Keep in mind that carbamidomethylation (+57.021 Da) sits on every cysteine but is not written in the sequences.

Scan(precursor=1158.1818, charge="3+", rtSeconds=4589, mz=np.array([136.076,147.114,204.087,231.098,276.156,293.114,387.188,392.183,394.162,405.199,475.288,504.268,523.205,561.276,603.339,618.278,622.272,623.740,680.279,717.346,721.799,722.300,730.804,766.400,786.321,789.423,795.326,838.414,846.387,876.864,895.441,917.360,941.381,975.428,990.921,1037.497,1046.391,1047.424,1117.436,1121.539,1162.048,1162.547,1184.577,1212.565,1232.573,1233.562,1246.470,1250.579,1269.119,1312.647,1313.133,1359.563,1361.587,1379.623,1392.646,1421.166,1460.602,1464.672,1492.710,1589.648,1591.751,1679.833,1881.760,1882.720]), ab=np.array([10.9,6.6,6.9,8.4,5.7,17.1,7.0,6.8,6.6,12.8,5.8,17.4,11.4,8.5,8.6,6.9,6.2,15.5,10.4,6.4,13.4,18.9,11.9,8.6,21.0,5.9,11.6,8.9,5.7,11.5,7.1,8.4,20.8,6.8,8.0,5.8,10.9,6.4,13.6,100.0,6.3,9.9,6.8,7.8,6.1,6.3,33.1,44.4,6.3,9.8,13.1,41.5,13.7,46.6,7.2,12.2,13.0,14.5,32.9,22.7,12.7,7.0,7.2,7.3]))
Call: EEERDEEEAEITEYEVLEEPEEYVVEEK (99%)
Theoretical neutral mass: 3471.5101 Da | Backbone bonds with an ion: 20 of 27 | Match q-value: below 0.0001 | Protein: Titin (Ttn, A2ASS6) | Location: 10390-10417 | Organism: Mus musculus
Assigned peaks:
1121.539  y9
1379.623  y11
1250.579  y10
1359.563  b11
1246.470  b10
1492.710  y12
1589.648  b13
786.321  b13-H2O^2
941.381  b15^2
722.300  b12-NH3^2
504.268  y4
293.114  internal-EY
623.740  b10^2
1117.436  b9
721.799  b12-H2O^2
1460.602  b12
405.199  y3
730.804  b12^2
795.326  b13^2
876.864  b14^2
523.205  internal-TEYE
136.076  Y immonium
1046.391  b8
680.279  b11^2
766.400  y6
603.339  y5
561.276  y9^2
231.098  a2
917.360  b7
990.921  b16^2
1881.760  b15
895.441  y7
387.188  y3-H2O
618.278  internal-PEEYV
392.183  internal-YEV
394.162  internal-TEY
147.114  y1
717.346  internal-PEEYVV
1233.562  y10-NH3
1232.573  y10-H2O
276.156  y2

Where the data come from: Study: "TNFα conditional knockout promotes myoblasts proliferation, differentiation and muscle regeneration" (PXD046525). Source organism: Mus musculus. Protease used: trypsin. Acquisition details: instrument Orbitrap Exploris 480, fragmentation HCD.